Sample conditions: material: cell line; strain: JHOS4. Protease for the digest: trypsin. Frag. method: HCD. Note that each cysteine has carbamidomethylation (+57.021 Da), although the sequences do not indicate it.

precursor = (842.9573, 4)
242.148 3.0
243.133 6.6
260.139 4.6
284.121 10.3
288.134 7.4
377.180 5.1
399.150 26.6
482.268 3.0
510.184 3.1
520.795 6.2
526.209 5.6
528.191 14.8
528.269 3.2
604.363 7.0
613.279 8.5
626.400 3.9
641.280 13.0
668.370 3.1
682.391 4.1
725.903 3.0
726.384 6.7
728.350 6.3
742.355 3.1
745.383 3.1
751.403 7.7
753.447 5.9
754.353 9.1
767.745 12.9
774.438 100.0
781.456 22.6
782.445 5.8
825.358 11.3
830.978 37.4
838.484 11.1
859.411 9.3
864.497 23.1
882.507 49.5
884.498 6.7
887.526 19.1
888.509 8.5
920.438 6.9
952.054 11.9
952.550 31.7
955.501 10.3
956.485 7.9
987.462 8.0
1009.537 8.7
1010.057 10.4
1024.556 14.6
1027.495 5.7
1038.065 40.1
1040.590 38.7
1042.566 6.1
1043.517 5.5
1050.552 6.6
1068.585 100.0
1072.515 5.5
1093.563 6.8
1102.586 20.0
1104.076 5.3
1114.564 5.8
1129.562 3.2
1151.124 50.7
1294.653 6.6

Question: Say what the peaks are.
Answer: [(626.400, "y6"), (952.550, "y10"), (604.363, "y12(2+) +VR"), (725.903, "y14(2+) +NE"), (774.438, "y15(2+) +P"), (830.978, "y16(2+) +L"), (887.526, "y17(2+) +L"), (952.054, "y18(2+) +E"), (1009.537, "y19(2+) +D"), (1038.065, "y20(2+) +G"), (1102.586, "y21(2+) +E"), (1151.124, "y22(2+) +P"), (767.745, "y22(3+)"), (1294.653, "y24(2+) +TW"), (482.268, "b4"), (682.391, "b6 +LS"), (781.456, "b7 +V"), (882.507, "b8 +T"), (1068.585, "b9 +W"), (838.484, "y9-NH3"), (1093.563, "y21-H2O(2+)"), (864.497, "b8-H2O"), (1072.515, "b19-H2O(2+)"), (1040.590, "a9"), (242.148, "internal IGA"), (243.133, "internal EL"), (260.139, "internal TW-CO"), (288.134, "internal TW"), (399.150, "internal PEGD"), (528.191, "internal PEGDE"), (641.280, "internal PEGDEL"), (668.370, "internal PDRLSV")]

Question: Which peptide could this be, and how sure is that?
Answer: {"LPDRLSVTWPEGDELLPNEVRPAGTPIGALR": "99%"}

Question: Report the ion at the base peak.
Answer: The signal at m/z 774.438 is annotated y15(2+): the last 15 residues (PNEVRPAGTPIGALR), charge 2+.

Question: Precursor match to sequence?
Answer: The calculated m/z is 842.9545, so the error is +3.3 ppm.

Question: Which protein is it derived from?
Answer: Structural maintenance of chromosomes flexible hinge domain-containing protein 1 (SMCHD1, A6NHR9), residues 689 to 719.

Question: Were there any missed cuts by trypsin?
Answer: 1 (after R4).